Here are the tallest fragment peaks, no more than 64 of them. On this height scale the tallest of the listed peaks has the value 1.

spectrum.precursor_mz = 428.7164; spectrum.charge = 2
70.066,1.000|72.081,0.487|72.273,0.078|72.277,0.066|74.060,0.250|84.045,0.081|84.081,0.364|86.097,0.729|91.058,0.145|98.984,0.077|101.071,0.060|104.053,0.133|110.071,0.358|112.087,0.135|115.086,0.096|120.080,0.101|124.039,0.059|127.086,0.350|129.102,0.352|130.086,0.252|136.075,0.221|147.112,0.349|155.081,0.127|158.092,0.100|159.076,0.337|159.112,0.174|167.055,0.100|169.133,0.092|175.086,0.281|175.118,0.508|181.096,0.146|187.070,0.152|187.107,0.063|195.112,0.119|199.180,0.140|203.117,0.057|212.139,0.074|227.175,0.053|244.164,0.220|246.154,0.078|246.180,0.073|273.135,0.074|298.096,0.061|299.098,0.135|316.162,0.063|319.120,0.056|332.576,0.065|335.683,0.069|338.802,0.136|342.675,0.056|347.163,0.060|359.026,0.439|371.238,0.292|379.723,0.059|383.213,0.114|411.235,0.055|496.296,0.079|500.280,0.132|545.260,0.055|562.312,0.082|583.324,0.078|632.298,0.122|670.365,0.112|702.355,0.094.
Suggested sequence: DASSLHAR, confident
Modifications: none; Molecular formula: C34H57N13O13; Precursor error: -1.9 ppm; Intensity explained: 25%; Backbone bonds with an ion: 6 of 7; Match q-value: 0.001; Protein match: DHHA1 domain-containing protein (NITMOv2_4288, A0A0K2GI92); Taxon: Nitrospira moscoviensis; Stretches of unproven order: D1-A2
Peak identities: y1 (175.118) | y2 (246.154) | y3 (383.213) | y4 (496.296) | y5 (583.324) | y6(2+) (335.683) | b2 (187.070) | y1-NH3 (158.092) | a2 (159.076) | imm(L/I) (86.097) | imm(H) (110.071) | imm(R-NH3) (112.087)

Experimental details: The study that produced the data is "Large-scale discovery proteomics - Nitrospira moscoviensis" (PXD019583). This sample is of Nitrospira moscoviensis origin. Recorded for this sample: run type: fraction series; strain: M-1; genome: NZ_CP011801.1; material: cells; medium: NOB mineral salts medium with nitrite; setting: membrane bioreactor, steady state; extract: soluble protein fraction, high pH reversed-phase fractionated; fraction: high pH fraction 3. The protein sample was treated with trypsin for digestion. Source instrument: Q Exactive.